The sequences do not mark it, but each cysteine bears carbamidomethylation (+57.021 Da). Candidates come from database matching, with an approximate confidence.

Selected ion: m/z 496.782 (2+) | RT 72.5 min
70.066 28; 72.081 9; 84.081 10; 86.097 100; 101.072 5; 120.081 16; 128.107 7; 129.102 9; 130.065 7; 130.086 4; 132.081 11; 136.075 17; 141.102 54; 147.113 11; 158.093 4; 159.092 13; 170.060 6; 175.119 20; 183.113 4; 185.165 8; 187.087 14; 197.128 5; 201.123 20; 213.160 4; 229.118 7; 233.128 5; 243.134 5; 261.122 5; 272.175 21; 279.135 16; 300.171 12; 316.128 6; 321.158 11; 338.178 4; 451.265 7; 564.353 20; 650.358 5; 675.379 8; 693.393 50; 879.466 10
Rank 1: LWEIIYR (confidence 99%)
Modifications: none
Molecular formula: C49H73N11O11
Share of listed intensity explained: 53%
Species: Homo sapiens
Neutral mass: 991.549 Da
Stretches of unproven order: none
Fragment matches:
- 86.097: L/I immonium
- 136.075: Y immonium
- 158.093: y1-NH3
- 159.092: W immonium
- 175.119: y1
- 243.134: internal EI
- 272.175: a2
- 300.171: b2
- 316.128: internal WE
- 321.158: y2-NH3
- 338.178: y2
- 451.265: y3
- 564.353: y4
- 675.379: y5-H2O
- 693.393: y5
- 879.466: y6

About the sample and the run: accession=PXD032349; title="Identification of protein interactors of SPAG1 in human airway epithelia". The sample originates from Homo sapiens. Enzyme used for proteolysis: trypsin. Spectra were acquired by HCD fragmentation; the instrument was Q Exactive HF.